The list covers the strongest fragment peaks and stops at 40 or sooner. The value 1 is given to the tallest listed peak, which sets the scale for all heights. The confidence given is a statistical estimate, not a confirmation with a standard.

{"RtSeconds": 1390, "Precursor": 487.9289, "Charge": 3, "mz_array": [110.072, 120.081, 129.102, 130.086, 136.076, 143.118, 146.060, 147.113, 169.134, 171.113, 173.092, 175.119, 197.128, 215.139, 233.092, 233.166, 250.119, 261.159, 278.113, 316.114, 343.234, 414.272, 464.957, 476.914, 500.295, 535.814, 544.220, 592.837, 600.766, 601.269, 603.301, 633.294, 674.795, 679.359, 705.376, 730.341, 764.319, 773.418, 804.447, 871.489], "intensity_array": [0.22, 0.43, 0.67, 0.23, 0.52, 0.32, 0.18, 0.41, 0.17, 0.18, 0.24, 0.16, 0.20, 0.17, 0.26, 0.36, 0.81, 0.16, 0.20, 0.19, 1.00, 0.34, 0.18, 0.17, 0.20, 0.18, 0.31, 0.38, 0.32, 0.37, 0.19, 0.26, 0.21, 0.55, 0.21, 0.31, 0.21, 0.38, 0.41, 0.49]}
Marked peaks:
* 147.11 = y1 +K
* 343.23 = y3 +PV
* 414.27 = y4 +A
* 871.49 = y8
* 500.30 = y9²⁺ +K
* 535.81 = y10²⁺ +A
* 592.84 = y11²⁺ +N
* 278.11 = b2 +NY
* 129.10 = y1-H2O
* 130.09 = y1-NH3
* 250.12 = a2
* 136.08 = Y immonium
Top candidate: NYNAKTENLAPVK, probability 0.99
PTMs: none
Formula: C64H104N18O21
Source protein: Fasciculation and elongation protein zeta-1 (FEZ1, Q99689)
Protein positions: 76-88
Species: Homo sapiens

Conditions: The sample was sourced from Homo sapiens. Enzymatic digestion was performed using trypsin. Note that fragmentation was by HCD.